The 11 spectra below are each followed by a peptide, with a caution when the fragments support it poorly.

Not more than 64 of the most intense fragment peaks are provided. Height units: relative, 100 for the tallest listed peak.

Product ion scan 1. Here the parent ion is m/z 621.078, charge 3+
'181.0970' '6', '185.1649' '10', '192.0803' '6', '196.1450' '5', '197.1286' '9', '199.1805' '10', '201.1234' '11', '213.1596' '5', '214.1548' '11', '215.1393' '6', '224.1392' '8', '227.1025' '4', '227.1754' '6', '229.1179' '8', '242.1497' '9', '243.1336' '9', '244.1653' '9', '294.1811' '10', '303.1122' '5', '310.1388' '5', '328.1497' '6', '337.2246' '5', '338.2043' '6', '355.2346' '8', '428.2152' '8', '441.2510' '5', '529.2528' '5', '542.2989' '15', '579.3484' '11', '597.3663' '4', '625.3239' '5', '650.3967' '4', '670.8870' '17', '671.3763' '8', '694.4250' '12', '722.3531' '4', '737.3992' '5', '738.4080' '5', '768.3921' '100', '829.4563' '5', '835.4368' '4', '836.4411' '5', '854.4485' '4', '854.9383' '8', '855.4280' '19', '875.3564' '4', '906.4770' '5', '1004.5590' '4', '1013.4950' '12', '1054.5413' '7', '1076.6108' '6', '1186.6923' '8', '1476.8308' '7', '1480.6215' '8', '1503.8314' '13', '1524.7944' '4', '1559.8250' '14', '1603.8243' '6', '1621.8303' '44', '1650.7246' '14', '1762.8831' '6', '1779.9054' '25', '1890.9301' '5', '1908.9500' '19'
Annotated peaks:
y2+: 244.17
b4+: 355.23
b4-H2O+: 337.22
First choice: GIIAVITPSLIGKKLIPK
P(correct): 50%
Lower-ranked matches: another sequence or form (50%)

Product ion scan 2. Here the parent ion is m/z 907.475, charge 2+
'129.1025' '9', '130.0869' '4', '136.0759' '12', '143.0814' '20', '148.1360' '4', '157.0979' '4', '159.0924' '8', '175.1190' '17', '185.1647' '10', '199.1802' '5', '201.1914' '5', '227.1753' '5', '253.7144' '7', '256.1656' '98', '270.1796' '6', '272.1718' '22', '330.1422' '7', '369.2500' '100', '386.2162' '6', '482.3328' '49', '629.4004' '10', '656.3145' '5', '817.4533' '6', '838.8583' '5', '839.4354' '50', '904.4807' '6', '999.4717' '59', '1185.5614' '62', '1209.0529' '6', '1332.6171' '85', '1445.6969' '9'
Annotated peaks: none made
First choice: unidentified

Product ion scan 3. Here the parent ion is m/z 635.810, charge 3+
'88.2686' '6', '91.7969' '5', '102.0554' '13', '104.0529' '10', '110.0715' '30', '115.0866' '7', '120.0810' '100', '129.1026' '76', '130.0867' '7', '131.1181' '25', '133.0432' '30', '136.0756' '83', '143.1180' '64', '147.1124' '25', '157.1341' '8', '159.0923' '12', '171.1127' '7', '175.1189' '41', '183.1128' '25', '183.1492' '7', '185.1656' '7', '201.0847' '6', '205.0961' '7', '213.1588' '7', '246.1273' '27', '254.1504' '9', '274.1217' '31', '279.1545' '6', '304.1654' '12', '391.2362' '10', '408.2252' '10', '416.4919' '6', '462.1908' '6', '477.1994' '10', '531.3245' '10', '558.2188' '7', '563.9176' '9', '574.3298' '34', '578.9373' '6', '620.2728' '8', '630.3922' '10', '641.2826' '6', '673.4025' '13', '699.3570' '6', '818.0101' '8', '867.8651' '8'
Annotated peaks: none made
First choice: unknown

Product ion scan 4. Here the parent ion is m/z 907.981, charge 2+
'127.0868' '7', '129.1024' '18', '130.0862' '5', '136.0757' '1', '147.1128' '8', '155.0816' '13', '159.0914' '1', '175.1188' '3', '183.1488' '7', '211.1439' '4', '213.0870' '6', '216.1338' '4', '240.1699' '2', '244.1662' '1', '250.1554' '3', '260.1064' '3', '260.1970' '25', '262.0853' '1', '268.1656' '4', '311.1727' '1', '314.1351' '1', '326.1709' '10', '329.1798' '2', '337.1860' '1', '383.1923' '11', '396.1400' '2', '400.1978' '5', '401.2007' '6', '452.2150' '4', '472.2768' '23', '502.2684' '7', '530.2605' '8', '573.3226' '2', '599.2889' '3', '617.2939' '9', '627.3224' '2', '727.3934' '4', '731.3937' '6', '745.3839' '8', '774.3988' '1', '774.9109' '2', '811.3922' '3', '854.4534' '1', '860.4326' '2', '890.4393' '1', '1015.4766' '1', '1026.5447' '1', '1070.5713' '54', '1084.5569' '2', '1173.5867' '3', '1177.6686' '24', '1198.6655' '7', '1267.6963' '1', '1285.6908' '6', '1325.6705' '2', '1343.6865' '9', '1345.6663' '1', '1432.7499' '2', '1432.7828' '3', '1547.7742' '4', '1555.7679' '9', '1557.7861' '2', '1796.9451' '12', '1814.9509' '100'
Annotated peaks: none made
First choice: no confident match

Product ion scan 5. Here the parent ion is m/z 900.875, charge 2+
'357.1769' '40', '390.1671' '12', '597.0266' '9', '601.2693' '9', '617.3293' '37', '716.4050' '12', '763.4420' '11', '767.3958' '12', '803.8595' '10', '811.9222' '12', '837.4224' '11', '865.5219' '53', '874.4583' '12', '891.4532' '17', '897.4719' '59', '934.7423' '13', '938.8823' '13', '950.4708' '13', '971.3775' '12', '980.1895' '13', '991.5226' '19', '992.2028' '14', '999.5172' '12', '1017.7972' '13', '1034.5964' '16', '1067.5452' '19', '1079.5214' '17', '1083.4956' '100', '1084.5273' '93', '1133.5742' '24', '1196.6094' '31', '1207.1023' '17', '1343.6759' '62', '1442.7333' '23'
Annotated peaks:
y7+: 891.45
y9+: 1133.57
First choice: EM(ox)M(ox)EDIEESIMHFK
P(correct): 35%
Lower-ranked matches: another sequence or form (65%)

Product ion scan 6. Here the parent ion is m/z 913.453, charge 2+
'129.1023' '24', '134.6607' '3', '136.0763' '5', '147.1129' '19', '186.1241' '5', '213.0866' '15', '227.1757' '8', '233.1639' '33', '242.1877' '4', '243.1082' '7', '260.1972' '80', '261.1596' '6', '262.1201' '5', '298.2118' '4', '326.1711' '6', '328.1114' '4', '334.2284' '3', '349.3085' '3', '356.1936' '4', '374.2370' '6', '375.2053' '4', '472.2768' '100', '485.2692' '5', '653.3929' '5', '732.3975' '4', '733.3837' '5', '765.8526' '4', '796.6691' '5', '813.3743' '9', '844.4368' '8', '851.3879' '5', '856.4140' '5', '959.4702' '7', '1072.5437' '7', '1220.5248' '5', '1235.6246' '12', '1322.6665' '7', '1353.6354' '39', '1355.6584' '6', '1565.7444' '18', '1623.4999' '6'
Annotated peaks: none made
First choice: unknown

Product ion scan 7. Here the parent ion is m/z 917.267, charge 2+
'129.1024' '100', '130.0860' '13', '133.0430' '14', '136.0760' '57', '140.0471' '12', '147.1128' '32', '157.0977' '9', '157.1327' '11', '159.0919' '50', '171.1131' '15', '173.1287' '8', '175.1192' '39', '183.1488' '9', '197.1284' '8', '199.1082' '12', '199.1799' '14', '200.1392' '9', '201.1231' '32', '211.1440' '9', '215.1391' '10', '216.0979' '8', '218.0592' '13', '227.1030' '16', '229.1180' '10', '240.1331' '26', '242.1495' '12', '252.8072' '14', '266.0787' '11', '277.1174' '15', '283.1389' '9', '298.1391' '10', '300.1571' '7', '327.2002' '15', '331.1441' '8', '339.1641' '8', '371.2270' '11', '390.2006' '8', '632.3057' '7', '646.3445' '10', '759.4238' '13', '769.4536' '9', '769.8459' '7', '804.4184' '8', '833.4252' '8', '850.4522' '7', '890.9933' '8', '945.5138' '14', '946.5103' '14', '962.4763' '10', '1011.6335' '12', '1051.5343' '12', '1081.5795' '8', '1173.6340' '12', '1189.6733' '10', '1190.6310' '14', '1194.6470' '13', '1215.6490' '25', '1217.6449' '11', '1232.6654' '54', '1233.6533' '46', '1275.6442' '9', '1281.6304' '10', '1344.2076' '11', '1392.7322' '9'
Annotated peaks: none made
First choice: none found

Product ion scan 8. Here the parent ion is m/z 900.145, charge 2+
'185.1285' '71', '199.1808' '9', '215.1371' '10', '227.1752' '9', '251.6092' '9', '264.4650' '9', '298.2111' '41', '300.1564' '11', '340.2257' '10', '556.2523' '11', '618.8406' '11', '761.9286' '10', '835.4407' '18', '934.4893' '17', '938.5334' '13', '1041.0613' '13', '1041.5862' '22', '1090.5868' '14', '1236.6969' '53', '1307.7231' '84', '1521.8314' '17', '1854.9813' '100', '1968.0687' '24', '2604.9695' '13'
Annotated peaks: none made
First choice: no peptide assigned

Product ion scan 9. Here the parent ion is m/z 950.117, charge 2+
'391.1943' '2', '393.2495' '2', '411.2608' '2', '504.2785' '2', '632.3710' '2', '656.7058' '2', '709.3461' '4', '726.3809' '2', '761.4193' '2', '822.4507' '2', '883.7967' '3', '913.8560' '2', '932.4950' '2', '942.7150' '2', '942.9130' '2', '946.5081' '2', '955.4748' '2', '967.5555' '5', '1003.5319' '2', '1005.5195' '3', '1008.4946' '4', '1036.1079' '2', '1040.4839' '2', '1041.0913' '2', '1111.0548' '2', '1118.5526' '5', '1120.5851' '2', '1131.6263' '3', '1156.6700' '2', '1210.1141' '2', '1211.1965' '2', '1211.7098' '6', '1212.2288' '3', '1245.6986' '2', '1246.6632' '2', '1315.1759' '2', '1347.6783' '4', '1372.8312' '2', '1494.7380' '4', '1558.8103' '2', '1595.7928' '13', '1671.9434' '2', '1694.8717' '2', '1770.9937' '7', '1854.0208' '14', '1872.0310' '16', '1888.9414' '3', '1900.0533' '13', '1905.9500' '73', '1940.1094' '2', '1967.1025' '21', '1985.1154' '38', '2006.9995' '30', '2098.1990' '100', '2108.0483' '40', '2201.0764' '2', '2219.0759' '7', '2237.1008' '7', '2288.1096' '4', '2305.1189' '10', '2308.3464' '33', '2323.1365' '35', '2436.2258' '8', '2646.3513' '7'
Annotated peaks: none made
First choice: unidentified

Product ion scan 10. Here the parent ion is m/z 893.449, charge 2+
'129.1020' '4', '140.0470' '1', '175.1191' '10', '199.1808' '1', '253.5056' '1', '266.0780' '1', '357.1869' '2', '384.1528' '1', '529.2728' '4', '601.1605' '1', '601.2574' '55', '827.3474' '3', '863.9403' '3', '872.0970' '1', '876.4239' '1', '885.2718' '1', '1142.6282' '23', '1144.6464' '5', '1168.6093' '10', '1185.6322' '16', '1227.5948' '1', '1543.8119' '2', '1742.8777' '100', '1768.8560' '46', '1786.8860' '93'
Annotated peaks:
y1+: 175.12
y4+: 601.26
b9+: 1185.63
b9-NH3+: 1168.61
First choice: KVFPELREWC(cam)EHR
P(correct): 40%
Lower-ranked matches: another sequence or form (60%)

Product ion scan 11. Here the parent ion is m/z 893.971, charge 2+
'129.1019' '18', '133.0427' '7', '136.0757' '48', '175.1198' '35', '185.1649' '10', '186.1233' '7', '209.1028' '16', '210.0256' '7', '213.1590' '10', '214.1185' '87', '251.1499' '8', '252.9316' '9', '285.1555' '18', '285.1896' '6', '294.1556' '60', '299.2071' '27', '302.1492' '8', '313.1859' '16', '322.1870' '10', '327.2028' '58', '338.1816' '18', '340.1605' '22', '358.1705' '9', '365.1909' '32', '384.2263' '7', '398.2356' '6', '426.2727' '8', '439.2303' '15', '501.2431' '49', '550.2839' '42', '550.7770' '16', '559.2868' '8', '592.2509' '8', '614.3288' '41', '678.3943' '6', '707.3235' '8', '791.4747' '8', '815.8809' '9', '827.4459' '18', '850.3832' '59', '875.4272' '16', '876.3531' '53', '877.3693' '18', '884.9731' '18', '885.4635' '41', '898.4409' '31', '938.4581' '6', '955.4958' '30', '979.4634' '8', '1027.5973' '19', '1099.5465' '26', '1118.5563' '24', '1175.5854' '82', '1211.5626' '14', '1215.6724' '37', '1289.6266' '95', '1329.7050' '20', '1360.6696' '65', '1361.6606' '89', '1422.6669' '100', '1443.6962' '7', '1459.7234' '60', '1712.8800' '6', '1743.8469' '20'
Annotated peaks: none made
First choice: none found

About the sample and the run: The origin of the sample is Nematostella vectensis. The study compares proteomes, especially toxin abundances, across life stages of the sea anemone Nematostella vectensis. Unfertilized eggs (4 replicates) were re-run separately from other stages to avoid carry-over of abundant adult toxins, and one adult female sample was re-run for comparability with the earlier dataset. The protease used was trypsin. The instrument was Q Exactive. Fragment peaks have been charge-reduced to 1+ wherever their charge could be determined.